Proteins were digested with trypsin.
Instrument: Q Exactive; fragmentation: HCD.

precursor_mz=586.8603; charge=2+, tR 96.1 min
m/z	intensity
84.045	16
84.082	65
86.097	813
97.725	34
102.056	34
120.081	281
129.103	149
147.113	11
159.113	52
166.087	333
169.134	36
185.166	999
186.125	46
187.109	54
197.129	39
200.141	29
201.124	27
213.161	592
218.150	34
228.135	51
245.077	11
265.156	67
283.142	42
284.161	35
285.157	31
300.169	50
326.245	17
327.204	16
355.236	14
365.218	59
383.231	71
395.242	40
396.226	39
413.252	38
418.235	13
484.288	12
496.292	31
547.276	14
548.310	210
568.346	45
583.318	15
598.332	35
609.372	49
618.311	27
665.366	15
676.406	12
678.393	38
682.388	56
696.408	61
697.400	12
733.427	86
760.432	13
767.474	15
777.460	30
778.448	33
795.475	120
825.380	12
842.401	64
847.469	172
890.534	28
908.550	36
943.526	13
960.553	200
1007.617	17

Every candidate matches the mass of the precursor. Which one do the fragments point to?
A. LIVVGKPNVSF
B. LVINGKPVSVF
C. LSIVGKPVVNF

Select B (LVINGKPVSVF).

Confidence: secure, 99%
Annotation:
84.082 → imm K-NH3
86.097 → imm L/I
120.081 → imm F
159.113 → internal VS-CO
166.087 → y(1)
169.134 → internal PV-CO
185.166 → a(2)
186.125 → internal GK
187.109 → internal VS
197.129 → internal PV
200.141 → internal IN-CO
213.161 → b(2)
228.135 → internal IN
265.156 → y(2)
284.161 → internal PVS
285.157 → internal ING
300.169 → internal NGK
326.245 → b(3)
327.204 → internal VIN
383.231 → internal PVSV
413.252 → internal INGK
548.310 → y(5)
676.406 → y(6)
733.427 → y(7)
847.469 → y(8)
943.526 → y(9)-NH3
960.553 → y(9)